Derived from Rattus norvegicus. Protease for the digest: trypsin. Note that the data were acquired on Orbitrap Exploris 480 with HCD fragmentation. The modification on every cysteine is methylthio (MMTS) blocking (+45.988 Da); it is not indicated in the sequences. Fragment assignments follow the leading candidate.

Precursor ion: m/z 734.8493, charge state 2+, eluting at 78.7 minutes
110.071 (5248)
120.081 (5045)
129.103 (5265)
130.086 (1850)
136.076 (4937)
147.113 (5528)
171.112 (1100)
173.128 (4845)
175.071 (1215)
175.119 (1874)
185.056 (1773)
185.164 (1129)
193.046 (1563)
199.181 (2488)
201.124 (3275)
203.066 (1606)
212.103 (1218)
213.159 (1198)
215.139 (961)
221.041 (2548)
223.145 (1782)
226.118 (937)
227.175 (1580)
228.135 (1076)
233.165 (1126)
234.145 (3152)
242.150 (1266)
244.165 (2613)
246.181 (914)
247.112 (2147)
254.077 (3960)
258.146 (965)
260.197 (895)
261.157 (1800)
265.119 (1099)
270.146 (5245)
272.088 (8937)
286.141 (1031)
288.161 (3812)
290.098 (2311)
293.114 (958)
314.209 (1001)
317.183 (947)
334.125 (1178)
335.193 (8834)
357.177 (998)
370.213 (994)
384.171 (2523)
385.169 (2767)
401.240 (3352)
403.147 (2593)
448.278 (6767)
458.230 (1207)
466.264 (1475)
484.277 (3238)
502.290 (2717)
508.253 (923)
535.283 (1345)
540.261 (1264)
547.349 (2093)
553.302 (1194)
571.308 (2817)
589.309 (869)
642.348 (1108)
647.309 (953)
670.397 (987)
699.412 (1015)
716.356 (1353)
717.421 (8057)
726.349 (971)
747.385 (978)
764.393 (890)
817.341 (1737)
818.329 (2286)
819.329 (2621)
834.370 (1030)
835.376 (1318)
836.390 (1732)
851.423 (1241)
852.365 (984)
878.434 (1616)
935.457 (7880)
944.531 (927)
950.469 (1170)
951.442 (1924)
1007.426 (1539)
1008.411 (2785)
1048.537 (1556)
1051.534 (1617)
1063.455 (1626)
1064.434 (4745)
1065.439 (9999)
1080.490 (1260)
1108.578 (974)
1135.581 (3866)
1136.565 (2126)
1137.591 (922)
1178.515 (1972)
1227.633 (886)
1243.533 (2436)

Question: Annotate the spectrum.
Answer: 147.11 y1; 246.18 y2; 764.39 y6; 878.43 y7; 935.46 y8; 1048.54 y9; 1135.58 y10; 221.04 b2; 334.13 b3; 129.10 y1-18; 130.09 y1-17; 403.15 b4-18; 193.05 a2; 120.08 imm. F

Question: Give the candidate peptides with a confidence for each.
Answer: ACISIGNQNFEVK (0.99)

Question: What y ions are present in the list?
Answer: y1, y2, y6, y7, y8, y9 and y10.

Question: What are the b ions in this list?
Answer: b2 and b3.

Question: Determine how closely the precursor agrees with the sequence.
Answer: The m/z should be 734.8498 in theory, so the error is -0.7 ppm.

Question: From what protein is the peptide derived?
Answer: mitogen-activated protein kinase kinase (Map2k6, A0ABK0M3C5), residues 38 to 50.